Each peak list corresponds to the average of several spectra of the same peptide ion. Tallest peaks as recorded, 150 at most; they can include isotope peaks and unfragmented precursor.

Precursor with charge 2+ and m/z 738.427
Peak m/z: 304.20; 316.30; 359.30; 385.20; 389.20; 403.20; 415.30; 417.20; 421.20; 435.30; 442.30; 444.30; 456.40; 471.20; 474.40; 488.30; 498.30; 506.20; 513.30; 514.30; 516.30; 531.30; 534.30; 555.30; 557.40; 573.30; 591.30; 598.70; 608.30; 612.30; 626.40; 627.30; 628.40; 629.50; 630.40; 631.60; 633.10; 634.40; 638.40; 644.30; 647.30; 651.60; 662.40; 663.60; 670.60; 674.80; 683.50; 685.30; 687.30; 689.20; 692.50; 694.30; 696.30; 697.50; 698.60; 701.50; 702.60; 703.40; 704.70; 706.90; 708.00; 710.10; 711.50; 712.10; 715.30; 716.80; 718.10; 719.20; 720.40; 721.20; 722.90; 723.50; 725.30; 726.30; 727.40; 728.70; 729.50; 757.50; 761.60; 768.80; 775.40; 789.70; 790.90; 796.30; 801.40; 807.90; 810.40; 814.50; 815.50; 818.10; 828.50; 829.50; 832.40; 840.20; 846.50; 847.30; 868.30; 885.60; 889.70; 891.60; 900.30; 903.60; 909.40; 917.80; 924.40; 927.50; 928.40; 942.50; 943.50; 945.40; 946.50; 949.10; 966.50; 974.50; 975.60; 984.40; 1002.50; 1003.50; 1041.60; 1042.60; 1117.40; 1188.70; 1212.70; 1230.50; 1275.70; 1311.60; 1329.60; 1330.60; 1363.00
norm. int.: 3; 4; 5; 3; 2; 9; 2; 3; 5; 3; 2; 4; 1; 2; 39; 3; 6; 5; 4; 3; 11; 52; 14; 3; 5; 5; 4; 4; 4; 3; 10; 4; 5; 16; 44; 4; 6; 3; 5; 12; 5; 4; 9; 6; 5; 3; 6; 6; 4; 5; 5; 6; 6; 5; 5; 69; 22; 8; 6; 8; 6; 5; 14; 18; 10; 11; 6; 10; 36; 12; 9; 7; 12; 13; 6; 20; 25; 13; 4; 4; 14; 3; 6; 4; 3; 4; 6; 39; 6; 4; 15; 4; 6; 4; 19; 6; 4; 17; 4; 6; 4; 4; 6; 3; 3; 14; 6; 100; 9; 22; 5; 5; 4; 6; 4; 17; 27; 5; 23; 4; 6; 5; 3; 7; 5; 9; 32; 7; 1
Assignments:
| m/z | ion |
|---|---|
| 359.30 | y3 |
| 417.20 | b4-H2O |
| 435.30 | b4 |
| 456.40 | y4-H2O |
| 474.40 | y4 |
| 513.30 | y5-H2O |
| 516.30 | b5-H2O |
| 531.30 | y5 |
| 534.30 | b5 |
| 573.30 | b6-H2O |
| 591.30 | b6 |
| 629.50 | y13-H2O²⁺ |
| 630.40 | y6 |
| 631.60 | y6 iso1 |
| 644.30 | b7-H2O |
| 662.40 | b7 |
| 683.50 | y7-H2O |
| 701.50 | y7 |
| 702.60 | y7 iso1 |
| 729.50 | parent-H2O²⁺ |
| 757.50 | b8-H2O |
| 775.40 | b8 |
| 814.50 | y8 |
| 815.50 | y8 iso1 |
| 828.50 | b9-H2O |
| 829.50 | b9-H2O iso1 |
| 846.50 | b9 |
| 885.60 | y9 |
| 927.50 | b10-H2O |
| 928.40 | b10-H2O iso1 |
| 942.50 | y10 |
| 943.50 | y10 iso1 |
| 945.40 | b10 |
| 946.50 | b10 iso1 |
| 1002.50 | b11 |
| 1003.50 | b11 iso1 |
| 1041.60 | y11 |
| 1042.60 | y11 iso1 |
| 1188.70 | y12 |
| 1212.70 | b13-H2O |
| 1275.70 | y13 |
| 1329.60 | b14 |
| 1330.60 | b14 iso1 |
Interpretation: LSSFVGAIAVGDLVK - 99%
Mods: none
Molecular formula: C68H114N16O20
Intensity explained: 58%
Protein: Probable T-complex protein 1 subunit beta (cct2, Q10147)
Location: 23-37
Organism: Schizosaccharomyces pombe
Residues the ladder does not order: L1-S2, L13-V14

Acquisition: Sample species: Schizosaccharomyces pombe. MS2 fragmentation method: CID. MS2 resolution: low (0.5 m/z tolerance).